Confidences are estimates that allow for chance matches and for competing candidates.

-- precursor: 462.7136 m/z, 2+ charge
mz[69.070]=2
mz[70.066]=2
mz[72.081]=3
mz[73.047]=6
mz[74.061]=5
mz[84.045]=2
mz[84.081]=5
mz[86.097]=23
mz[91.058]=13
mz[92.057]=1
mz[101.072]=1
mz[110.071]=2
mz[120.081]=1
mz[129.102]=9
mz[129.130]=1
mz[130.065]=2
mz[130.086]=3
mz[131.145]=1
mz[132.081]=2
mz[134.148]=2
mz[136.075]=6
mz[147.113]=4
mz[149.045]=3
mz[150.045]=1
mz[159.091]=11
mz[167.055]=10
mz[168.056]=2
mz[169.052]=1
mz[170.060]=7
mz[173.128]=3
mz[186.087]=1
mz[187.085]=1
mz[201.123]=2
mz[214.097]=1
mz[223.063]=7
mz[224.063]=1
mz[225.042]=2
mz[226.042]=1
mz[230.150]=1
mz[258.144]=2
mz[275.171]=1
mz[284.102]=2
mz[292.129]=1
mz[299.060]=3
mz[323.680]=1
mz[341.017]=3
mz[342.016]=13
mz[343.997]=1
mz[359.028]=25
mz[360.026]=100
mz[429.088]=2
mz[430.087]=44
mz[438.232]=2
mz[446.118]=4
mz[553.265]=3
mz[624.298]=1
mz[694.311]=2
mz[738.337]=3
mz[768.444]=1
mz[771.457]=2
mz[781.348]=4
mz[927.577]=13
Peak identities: 147.113 (y1) | 275.171 (y2) | 438.232 (y3) | 553.265 (y4) | 624.298 (y5) | 738.337 (y6) | 129.102 (y1-H2O) | 130.086 (y1-NH3) | 258.144 (y2-NH3) | 284.102 (b2-NH3) | 84.045 (imm. Q-NH3) | 84.081 (imm. K-NH3) | 101.072 (imm. Q) | 136.075 (imm. Y) | 159.091 (imm. W)
Proposed peptides: {"WNADYQK": 0.90}
Calculated mass: 923.4137 Da | Error: -1.2 ppm | Matched intensity: 15% | Bonds covered: 6 of 6 | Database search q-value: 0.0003 | Neutral mass: 923.413 Da

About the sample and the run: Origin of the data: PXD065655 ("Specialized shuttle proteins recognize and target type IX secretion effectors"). The origin of the sample is Flavobacterium johnsoniae. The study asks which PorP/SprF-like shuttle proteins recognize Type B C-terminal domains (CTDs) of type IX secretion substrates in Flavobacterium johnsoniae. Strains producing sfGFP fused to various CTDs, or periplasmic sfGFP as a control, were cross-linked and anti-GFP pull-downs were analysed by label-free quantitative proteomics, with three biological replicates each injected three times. The sample: strain: CJ1827 (streptomycin-resistant derivative of ATCC 17061); material: cell lysate; medium: Casitone Yeast Extract (CYE); extract: anti-GFP co-immunoprecipitation after DSSO cross-linking. Proteins were proteolysed with trypsin. Acquisition instrument: Q Exactive Plus. Fragments with a clear isotope pattern were recalculated as singly charged ions.